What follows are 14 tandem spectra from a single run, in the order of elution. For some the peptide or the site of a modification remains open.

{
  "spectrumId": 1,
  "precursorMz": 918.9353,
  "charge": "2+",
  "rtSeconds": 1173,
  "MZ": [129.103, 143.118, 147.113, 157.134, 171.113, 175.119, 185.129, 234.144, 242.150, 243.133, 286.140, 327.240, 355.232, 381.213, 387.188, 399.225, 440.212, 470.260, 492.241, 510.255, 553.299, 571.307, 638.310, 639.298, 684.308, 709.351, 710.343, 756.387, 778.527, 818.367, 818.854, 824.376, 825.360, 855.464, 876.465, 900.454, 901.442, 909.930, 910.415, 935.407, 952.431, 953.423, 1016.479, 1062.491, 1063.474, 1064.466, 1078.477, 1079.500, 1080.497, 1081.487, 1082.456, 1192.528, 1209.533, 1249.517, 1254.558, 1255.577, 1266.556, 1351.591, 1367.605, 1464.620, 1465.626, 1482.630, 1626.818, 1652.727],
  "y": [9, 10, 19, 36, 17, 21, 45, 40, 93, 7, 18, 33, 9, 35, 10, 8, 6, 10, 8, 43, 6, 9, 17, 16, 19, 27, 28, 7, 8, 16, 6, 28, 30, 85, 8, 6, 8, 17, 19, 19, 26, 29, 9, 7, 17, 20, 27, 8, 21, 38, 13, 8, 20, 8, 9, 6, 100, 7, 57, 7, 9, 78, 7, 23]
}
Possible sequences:
#1 ALGLDTGQQQ(+0.98)DAQEFSK (prob. 40%)
#2 ALGLDTGQQ(+0.98)QDAQEFSK (prob. 25%)
#3 ALGLDTGQQQDAQ(+0.98)EFSK (prob. 15%)
#4 ALGLDTGQ(+0.98)QQDAQEFSK (prob. 10%)
These differ only in where the modification sits.
Fragment annotation for the leading candidate: 129.103 y1-18 | 143.118 internal-LG-28 | 147.113 y1 | 157.134 a2 | 171.113 internal-LG | 185.129 b2 | 234.144 y2 | 242.150 b3 | 286.140 internal-GLD | 327.240 a4 | 355.232 b4 | 381.213 y3 | 387.188 internal-GLDT | 399.225 internal-LGLD | 470.260 b5 | 492.241 y4-18 | 510.255 y4 | 553.299 b6-18 | 571.307 b6 | 638.310 y5 | 684.308 y12^2 | 709.351 y6 | 756.387 b8 | 818.367 y15-17^2 | 824.376 y7 | 909.930 parent-18^2 | 910.415 parent-17^2 | 935.407 y8-18 | 953.423 y8 | 1063.474 y9-18 | 1081.487 y9 | 1209.533 y10 | 1266.556 y11 | 1367.605 y12 | 1464.620 y13-18 | 1465.626 y13-18 M+1 | 1482.630 y13 | 1652.727 y15

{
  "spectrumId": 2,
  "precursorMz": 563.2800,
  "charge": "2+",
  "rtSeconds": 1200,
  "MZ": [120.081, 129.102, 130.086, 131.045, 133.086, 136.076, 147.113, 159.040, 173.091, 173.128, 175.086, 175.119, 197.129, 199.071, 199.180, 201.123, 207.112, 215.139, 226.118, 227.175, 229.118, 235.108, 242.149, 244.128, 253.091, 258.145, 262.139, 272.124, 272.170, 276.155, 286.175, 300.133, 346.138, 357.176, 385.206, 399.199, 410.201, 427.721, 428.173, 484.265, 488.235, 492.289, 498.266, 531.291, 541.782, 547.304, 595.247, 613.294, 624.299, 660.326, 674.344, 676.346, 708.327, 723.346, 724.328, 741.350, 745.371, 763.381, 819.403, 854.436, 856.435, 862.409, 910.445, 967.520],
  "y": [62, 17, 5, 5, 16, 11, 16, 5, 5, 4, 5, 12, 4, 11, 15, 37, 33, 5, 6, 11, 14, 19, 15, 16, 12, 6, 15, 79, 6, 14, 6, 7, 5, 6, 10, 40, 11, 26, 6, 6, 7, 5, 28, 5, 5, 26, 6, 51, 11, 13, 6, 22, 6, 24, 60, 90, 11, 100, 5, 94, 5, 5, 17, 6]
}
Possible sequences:
#1 (+43.01)-DILQDVHDK (prob. 99%)
Fragment annotation: 129.102 y1-18 | 130.086 y1-17 | 131.045 a1 | 147.113 y1 | 159.040 b1 | 199.180 internal-IL-28 | 227.175 internal-IL | 242.149 internal-LQ | 244.128 a2 | 253.091 internal-HD | 262.139 y2 | 272.124 b2 | 357.176 internal-LQD | 385.206 b3 | 399.199 y3 | 427.721 y7^2 | 484.265 y8^2 | 498.266 y4 | 613.294 y5 | 723.346 y6-18 | 724.328 y6-17 | 741.350 y6 | 854.436 y7 | 967.520 y8

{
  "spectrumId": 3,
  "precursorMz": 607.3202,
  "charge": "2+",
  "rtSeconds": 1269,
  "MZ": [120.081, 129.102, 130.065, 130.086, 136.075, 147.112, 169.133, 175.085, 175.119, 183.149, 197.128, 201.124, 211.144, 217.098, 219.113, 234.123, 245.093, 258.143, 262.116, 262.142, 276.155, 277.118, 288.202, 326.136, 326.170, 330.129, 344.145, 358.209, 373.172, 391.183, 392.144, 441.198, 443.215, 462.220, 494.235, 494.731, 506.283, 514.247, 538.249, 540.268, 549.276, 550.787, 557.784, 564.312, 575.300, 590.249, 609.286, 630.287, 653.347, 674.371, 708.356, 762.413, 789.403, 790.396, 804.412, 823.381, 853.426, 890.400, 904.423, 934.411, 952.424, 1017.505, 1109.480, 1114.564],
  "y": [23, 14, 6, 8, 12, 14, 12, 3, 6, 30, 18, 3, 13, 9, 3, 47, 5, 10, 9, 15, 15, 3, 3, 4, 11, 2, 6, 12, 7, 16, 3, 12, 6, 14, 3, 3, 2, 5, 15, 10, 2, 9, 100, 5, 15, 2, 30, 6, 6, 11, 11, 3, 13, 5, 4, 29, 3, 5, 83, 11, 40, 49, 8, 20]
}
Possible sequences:
#1 VPIN(+0.98)DVLAEDK (prob. 99%)
Fragment annotation: 129.102 y1-18 | 130.086 y1-17 | 147.112 y1 | 169.133 a2 | 183.149 internal-PI-28 | 197.128 b2 | 211.144 internal-PI | 262.142 y2 | 326.170 internal-PIN(+0.98) | 330.129 internal-N(+0.98)DV | 344.145 internal-IN(+0.98)D | 373.172 y3-18 | 391.183 y3 | 441.198 internal-PIN(+0.98)D | 443.215 internal-IN(+0.98)DV | 462.220 y4 | 540.268 b5 | 549.276 y10-17^2 | 557.784 y10^2 | 575.300 y5 | 653.347 internal-PIN(+0.98)DVL | 674.371 y6 | 789.403 y7 | 904.423 y8 | 1017.505 y9 | 1114.564 y10

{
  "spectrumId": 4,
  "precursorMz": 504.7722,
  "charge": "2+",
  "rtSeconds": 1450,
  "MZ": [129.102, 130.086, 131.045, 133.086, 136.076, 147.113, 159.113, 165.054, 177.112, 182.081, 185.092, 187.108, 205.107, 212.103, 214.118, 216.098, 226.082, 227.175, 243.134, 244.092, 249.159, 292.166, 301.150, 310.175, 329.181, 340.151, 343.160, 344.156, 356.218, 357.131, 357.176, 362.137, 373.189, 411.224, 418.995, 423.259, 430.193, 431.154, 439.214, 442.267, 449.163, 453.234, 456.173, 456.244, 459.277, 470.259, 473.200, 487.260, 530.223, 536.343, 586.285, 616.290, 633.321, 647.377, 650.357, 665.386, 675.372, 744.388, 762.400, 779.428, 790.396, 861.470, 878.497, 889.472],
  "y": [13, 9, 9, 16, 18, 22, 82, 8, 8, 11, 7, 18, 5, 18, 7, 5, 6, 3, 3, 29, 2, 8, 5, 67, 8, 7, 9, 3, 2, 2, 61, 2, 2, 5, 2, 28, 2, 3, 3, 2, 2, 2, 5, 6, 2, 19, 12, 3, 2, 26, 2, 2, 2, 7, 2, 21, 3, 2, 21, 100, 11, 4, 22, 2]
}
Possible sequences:
#1 (+43.01)-SVNELIYK (prob. 99%)
Fragment annotation: 129.102 y1-18 | 130.086 y1-17 | 131.045 b1 | 136.076 immonium Y | 147.113 y1 | 212.103 b2-18 | 214.118 internal-VN | 216.098 internal-NE-28 | 226.082 internal-NE-18 | 227.175 internal-LI | 243.134 internal-EL | 244.092 internal-NE | 292.166 y2-18 | 310.175 y2 | 343.160 internal-VNE | 344.156 b3 | 356.218 internal-ELI | 357.176 internal-NEL | 423.259 y3 | 456.173 b4-17 | 456.244 internal-VNEL | 470.259 internal-NELI | 473.200 b4 | 536.343 y4 | 586.285 b5 | 647.377 y5-18 | 665.386 y5 | 762.400 y6-17 | 779.428 y6 | 861.470 y7-17 | 878.497 y7

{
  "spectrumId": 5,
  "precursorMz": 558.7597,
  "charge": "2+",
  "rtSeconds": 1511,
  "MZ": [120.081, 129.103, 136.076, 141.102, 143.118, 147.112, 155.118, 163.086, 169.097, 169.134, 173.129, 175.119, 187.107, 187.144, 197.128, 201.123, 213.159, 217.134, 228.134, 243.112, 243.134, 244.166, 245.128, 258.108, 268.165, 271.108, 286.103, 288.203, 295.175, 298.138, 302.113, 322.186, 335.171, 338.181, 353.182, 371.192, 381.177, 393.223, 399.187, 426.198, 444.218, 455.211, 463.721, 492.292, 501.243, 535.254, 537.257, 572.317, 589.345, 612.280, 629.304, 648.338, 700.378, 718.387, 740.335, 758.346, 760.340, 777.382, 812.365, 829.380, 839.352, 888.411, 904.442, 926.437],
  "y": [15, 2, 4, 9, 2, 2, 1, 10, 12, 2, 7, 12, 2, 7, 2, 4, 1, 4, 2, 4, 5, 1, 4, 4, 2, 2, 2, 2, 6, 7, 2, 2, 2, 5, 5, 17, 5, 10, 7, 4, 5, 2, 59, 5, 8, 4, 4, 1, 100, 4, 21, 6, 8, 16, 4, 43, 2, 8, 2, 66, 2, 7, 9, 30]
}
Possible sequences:
#1 (+43.01)-FPAEQYYR (prob. 99%)
Fragment annotation: 120.081 immonium F | 136.076 immonium Y | 141.102 internal-PA-28 | 163.086 a1 | 169.097 internal-PA | 175.119 y1 | 258.108 internal-EQ | 298.138 internal-PAE | 338.181 y2 | 426.198 internal-PAEQ | 455.211 y7-17^2 | 463.721 y7^2 | 501.243 y3 | 612.280 y4-17 | 629.304 y4 | 740.335 y5-18 | 758.346 y5 | 829.380 y6 | 926.437 y7

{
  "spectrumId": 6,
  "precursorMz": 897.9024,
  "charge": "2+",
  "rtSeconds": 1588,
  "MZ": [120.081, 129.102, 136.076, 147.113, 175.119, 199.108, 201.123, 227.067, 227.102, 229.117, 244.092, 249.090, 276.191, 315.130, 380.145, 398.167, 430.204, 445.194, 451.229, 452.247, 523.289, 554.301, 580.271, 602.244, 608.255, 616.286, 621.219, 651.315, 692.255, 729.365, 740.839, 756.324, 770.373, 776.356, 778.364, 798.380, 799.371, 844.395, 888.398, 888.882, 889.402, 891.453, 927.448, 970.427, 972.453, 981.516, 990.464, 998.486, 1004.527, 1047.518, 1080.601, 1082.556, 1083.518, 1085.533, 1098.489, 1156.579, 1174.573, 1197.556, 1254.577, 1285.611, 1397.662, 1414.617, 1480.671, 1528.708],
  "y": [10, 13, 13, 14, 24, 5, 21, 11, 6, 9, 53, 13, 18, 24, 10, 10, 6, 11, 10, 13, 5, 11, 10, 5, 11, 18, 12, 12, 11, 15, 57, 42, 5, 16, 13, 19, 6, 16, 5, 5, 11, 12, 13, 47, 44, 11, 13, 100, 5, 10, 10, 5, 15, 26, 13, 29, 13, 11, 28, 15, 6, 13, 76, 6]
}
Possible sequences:
#1 NEAPEGNLGDFAEFQ(+0.98)R (prob. 99%)
Fragment annotation: 120.081 immonium F | 175.119 y1 | 227.067 b2-17 | 244.092 b2 | 315.130 b3 | 398.167 internal-PEGN | 451.229 y3 | 580.271 y4 | 651.315 y5 | 740.839 y13^2 | 776.356 y14^2 | 798.380 y6 | 970.427 y8 | 1083.518 y9 | 1197.556 y10 | 1254.577 y11 | 1480.671 y13

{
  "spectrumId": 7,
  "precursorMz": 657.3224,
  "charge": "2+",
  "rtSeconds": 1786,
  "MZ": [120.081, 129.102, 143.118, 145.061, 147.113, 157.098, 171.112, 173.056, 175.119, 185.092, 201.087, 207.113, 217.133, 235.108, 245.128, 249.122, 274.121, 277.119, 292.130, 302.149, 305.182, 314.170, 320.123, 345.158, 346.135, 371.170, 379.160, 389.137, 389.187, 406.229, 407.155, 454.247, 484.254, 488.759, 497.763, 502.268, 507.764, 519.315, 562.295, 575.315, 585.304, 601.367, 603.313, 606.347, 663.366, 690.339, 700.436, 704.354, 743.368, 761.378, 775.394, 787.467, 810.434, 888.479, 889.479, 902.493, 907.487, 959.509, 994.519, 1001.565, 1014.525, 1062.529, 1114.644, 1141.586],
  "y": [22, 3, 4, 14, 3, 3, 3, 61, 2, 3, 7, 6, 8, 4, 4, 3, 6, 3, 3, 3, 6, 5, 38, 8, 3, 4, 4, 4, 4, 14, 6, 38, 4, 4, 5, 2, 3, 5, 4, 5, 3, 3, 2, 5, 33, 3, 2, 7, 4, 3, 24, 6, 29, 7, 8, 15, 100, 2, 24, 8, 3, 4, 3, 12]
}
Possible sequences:
#1 (+43.01)-EFSPFGSITSAK (prob. 99%)
Fragment annotation: 120.081 immonium F | 129.102 y1-18 | 145.061 a1 | 147.113 y1 | 157.098 internal-SP-28 | 173.056 b1 | 185.092 internal-SP | 207.113 internal-FS-28 | 217.133 internal-PF-28 | 235.108 internal-FS | 245.128 internal-PF | 292.130 a2 | 302.149 internal-PFG | 305.182 y3 | 320.123 b2 | 379.160 a3 | 406.229 y4 | 407.155 b3 | 454.247 y9^2 | 488.759 y10-18^2 | 497.763 y10^2 | 502.268 internal-PFGSI | 519.315 y5 | 562.295 y11-18^2 | 603.313 internal-PFGSIT | 606.347 y6 | 663.366 y7 | 810.434 y8 | 889.479 y9-18 | 907.487 y9 | 994.519 y10 | 1141.586 y11

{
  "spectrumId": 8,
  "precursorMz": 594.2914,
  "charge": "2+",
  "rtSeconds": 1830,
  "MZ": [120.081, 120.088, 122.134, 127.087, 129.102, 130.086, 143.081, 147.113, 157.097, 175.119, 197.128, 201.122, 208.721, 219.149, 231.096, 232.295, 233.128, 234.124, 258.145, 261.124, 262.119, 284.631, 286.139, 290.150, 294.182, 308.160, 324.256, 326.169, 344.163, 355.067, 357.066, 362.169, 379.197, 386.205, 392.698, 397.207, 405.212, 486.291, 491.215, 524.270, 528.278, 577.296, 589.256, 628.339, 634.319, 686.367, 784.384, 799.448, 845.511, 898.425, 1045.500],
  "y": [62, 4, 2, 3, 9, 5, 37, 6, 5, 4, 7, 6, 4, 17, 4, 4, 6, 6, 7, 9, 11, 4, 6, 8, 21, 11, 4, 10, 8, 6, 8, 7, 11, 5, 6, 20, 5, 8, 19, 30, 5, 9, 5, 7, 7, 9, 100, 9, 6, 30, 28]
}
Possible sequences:
#1 (+43.01)-VFNPYTEFK (prob. 99%)
Fragment annotation: 120.081 immonium F | 129.102 y1-18 | 130.086 y1-17 | 143.081 b1 | 147.113 y1 | 231.096 internal-TE | 233.128 internal-PY-28 | 234.124 internal-FN-28 | 261.124 internal-PY | 262.119 internal-FN | 290.150 b2 | 294.182 y2 | 344.163 internal-PYT-18 | 362.169 internal-PYT | 392.698 y6^2 | 405.212 y3-18 | 491.215 internal-PYTE | 524.270 y4 | 784.384 y6 | 898.425 y7 | 1045.500 y8

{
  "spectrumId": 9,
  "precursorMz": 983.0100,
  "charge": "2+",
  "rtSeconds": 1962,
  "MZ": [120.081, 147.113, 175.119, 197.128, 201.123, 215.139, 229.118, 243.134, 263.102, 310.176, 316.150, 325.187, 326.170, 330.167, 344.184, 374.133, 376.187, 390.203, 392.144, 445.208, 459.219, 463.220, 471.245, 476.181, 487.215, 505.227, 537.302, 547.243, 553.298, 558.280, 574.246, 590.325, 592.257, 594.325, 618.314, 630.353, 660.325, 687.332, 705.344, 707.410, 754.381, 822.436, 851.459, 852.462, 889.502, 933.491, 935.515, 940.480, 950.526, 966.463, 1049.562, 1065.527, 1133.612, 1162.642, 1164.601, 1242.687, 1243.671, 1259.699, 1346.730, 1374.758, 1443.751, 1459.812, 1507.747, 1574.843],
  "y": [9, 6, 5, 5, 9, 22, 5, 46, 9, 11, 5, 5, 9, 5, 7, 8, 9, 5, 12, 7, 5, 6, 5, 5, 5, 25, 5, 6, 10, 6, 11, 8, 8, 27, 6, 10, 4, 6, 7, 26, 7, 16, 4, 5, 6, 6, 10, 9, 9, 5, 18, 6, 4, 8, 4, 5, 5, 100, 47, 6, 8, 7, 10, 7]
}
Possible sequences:
#1 LEFDLSPLNLDIGQVYK isolated at M+1 (prob. 90%)
Fragment annotation: 120.081 immonium F | 147.113 y1 | 201.123 internal-LS | 215.139 a2 | 229.118 internal-DL | 243.134 b2 | 263.102 internal-FD | 310.176 y2 | 316.150 internal-DLS | 325.187 internal-PLN | 374.133 internal-EFD-18 | 376.187 internal-FDL | 390.203 b3 | 392.144 internal-EFD | 463.220 internal-FDLS | 487.215 b4-18 | 505.227 b4 | 537.302 y4 | 553.298 internal-PLNLD | 594.325 y5 | 618.314 b5 | 630.353 y11^2 | 687.332 b6-18 | 705.344 b6 | 707.410 y6 | 822.436 y7 | 935.515 y8 | 1049.562 y9 | 1162.642 y10 | 1259.699 y11 | 1346.730 y12 | 1459.812 y13 | 1574.843 y14

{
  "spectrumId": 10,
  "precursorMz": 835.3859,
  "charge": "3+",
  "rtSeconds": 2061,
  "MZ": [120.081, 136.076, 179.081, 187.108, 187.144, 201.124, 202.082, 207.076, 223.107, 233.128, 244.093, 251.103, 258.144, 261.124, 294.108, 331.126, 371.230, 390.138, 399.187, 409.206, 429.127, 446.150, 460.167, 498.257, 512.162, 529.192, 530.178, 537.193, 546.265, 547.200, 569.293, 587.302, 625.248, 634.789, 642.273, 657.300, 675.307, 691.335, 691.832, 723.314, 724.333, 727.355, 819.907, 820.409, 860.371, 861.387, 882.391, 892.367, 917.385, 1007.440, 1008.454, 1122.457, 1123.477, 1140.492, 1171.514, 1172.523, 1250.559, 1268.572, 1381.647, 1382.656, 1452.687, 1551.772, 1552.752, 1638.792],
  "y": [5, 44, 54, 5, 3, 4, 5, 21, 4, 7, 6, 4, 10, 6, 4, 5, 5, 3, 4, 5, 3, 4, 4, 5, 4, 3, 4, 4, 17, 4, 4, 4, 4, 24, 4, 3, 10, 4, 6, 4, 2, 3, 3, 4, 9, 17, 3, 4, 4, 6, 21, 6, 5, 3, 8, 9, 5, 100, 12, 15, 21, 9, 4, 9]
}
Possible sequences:
#1 (+43.01)-YSNEDTLSVALPYFWEHFDK (prob. 99%)
Fragment annotation: 120.081 immonium F | 136.076 immonium Y | 179.081 a1 | 187.108 internal-SV | 201.124 internal-LS | 202.082 internal-SN | 207.076 b1 | 233.128 internal-PY-28 | 244.093 internal-NE | 258.144 internal-SVA | 261.124 internal-PY | 294.108 b2 | 331.126 internal-SNE | 371.230 internal-LSVA | 390.138 b3-18 | 409.206 y3 | 446.150 internal-SNED | 460.167 internal-NEDT | 537.193 b4 | 546.265 y4 | 634.789 y9^2 | 657.300 y5-18 | 675.307 y5 | 691.335 y10^2 | 691.832 y10^2 M+1 | 723.314 internal-PYFWE | 819.907 y13^2 | 820.409 y13^2 M+1 | 860.371 internal-PYFWEH | 861.387 y6 | 1008.454 y7 | 1123.477 b10 | 1171.514 y8 | 1172.523 y8 M+1 | 1250.559 y9-18 | 1268.572 y9 | 1381.647 y10 | 1382.656 y10 M+1 | 1452.687 y11 | 1551.772 y12 | 1638.792 y13

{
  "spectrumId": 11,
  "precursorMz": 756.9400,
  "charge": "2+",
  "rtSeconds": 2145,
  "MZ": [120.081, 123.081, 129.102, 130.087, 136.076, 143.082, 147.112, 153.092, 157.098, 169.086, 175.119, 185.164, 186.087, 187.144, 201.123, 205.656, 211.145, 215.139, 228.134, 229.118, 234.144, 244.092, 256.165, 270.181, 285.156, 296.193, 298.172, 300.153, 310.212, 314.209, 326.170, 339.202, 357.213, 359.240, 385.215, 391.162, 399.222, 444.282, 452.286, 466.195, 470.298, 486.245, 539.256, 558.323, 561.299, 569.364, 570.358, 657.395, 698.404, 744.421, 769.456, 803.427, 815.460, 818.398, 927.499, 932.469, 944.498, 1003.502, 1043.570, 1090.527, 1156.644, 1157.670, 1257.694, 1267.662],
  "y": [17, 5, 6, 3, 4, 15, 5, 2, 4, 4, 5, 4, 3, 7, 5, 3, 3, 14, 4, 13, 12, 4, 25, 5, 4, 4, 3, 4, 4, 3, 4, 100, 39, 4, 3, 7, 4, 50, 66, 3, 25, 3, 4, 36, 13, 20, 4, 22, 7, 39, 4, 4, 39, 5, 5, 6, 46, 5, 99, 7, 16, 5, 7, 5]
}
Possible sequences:
#1 (+43.01)-VLTIVEASVNPISK (prob. 99%)
Fragment annotation: 129.102 y1-18 | 130.087 y1-17 | 143.082 b1 | 147.112 y1 | 187.144 internal-LT-28 | 201.123 internal-IS | 211.145 internal-PI | 215.139 internal-LT | 229.118 internal-VE | 234.144 y2 | 256.165 b2 | 296.193 internal-TIV-18 | 298.172 internal-PIS | 300.153 internal-VEA | 314.209 internal-TIV | 339.202 b3-18 | 357.213 b3 | 399.222 y8-18^2 | 444.282 y4 | 452.286 b4-18 | 470.298 b4 | 558.323 y5 | 569.364 b5 | 657.395 y6 | 698.404 b6 | 744.421 y7 | 769.456 b7 | 815.460 y8 | 944.498 y9 | 1043.570 y10 | 1156.644 y11 | 1257.694 y12

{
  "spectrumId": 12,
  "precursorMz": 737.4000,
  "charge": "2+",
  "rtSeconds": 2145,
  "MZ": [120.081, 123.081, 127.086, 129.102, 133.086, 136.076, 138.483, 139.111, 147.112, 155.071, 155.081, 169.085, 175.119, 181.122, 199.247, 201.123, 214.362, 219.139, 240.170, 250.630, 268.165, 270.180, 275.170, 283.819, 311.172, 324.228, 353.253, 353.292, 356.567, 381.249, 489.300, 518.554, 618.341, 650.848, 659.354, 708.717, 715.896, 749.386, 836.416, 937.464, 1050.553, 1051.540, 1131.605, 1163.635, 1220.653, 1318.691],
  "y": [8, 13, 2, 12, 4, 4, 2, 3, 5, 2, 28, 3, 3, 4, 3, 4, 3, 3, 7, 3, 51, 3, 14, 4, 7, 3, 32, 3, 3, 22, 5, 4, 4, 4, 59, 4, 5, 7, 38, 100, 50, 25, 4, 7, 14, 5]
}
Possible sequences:
#1 (+43.01)-LPGLITSMETIGAK (prob. 99%)
Fragment annotation: 127.086 internal-PG-28 | 129.102 a1 | 147.112 y1 | 155.081 internal-PG | 201.123 y2-17 | 268.165 internal-PGL | 275.170 y3 | 311.172 b3 | 381.249 internal-PGLI | 489.300 y5 | 618.341 y6 | 650.848 y13-17^2 | 659.354 y13^2 | 749.386 y7 | 836.416 y8 | 937.464 y9 | 1050.553 y10 | 1163.635 y11 | 1220.653 y12

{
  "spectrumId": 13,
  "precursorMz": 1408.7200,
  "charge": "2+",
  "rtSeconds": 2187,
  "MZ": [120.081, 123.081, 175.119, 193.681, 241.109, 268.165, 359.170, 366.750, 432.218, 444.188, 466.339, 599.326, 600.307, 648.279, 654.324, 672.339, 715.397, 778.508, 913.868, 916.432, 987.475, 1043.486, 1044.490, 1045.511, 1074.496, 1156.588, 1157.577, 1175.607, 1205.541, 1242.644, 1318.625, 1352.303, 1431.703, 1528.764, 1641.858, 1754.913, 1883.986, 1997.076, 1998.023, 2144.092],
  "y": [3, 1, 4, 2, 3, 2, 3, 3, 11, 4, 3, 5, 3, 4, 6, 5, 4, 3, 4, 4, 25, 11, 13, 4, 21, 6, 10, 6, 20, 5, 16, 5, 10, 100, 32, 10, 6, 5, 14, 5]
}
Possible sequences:
#1 EFGAGPLFNQILPLLMSPTLEDQER isolated at M+1 (prob. 85%)
Fragment annotation: 120.081 immonium F | 175.119 y1 | 268.165 internal-GPL | 432.218 y3 | 444.188 b5-18 | 600.307 internal-PLFNQ | 654.324 b7-18 | 672.339 b7 | 916.432 b9-17 | 987.475 y8 | 1043.486 b10-18 | 1044.490 b10-17 | 1074.496 y9 | 1156.588 b11-18 | 1157.577 b11-17 | 1205.541 y10 | 1318.625 y11 | 1431.703 y12 | 1528.764 y13 | 1641.858 y14 | 1754.913 y15 | 1997.076 y17 | 2144.092 y18

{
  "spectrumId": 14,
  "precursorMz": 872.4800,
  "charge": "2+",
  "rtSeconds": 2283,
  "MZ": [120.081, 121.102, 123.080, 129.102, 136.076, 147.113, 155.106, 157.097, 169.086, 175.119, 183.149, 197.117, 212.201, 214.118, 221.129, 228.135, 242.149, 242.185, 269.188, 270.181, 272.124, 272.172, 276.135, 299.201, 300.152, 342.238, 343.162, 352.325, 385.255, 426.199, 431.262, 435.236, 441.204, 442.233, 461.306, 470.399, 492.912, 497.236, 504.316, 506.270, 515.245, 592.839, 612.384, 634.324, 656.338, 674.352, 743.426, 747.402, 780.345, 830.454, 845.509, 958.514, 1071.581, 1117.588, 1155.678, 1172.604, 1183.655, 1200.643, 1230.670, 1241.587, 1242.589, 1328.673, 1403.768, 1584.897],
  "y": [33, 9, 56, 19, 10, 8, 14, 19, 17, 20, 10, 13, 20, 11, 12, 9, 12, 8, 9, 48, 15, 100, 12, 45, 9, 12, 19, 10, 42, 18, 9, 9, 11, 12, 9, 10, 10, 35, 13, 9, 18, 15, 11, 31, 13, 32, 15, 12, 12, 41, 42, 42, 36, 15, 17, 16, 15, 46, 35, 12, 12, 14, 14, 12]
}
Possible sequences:
#1 (+42.01)-LLFQELQSMNIIPR (prob. 99%)
Fragment annotation: 120.081 immonium F | 175.119 y1 | 269.188 b2 | 272.172 y2 | 385.255 y3 | 612.384 y5 | 656.338 b5-17 | 743.426 y6 | 830.454 y7 | 958.514 y8 | 1200.643 y10

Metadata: Origin (species): Homo sapiens. Experimental condition: run type: fraction series; strain: HEK293; material: cells; fraction: 04. The digestion used trypsin. Peptide fragmentation: HCD.